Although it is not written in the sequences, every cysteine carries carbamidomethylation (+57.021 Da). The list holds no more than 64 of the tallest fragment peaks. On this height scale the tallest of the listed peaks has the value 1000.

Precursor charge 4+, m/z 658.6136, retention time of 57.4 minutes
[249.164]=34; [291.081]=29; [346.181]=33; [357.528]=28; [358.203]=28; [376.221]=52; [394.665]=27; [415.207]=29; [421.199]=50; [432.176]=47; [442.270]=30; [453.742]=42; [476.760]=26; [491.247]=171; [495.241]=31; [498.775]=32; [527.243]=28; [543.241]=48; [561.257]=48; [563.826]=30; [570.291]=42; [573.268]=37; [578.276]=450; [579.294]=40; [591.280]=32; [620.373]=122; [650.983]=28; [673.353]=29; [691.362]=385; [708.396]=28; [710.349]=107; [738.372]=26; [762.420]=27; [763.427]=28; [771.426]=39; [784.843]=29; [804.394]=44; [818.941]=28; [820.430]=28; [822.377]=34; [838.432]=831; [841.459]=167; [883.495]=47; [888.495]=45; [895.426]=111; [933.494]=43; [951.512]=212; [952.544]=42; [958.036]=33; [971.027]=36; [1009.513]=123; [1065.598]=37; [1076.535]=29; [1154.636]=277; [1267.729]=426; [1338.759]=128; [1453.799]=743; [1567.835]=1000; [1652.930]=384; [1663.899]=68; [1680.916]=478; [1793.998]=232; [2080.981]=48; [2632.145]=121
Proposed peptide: NNVRRQATTIIADNIIFLSDQTK (99%)
Formula: C113H191N35O37 | Calculated mass: 2630.4140 Da | Intensity explained: 76% | Bonds covered: 11 of 22 | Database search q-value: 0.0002 | Source protein: Single-stranded DNA-binding protein, mitochondrial (SSBP1, Q04837) | Protein positions: 123-145 | Taxon: Homo sapiens | Neutral mass: 2630.425 Da | Order not fixed by the main ion series: N1-I10, Q21-K23
Peak labels: 376.221 = y3, 491.247 = y4, 578.276 = y5, 691.362 = y6, 346.181 = y6^2, 838.432 = y7, 951.512 = y8, 1154.636 = b10, 1267.729 = b11, 1338.759 = b12, 1453.799 = b13, 1567.835 = b14, 1680.916 = b15, 1793.998 = b16, 971.027 = b17^2, 358.203 = y3-18, 561.257 = y5-17, 673.353 = y6-18, 820.430 = y7-18, 933.494 = y8-18, 1065.598 = y19-18^2, 1663.899 = b15-17, 888.495 = b16-18^2, 1652.930 = a15

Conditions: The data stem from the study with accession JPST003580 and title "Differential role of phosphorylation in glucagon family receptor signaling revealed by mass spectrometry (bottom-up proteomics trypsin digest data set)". The analysed material came from Homo sapiens. Experimental condition: strain: FreeStyle 293-F; material: cells; treatment: glucagon (1-29); dose: 1 µM; time: 10 min. Proteins were digested with trypsin.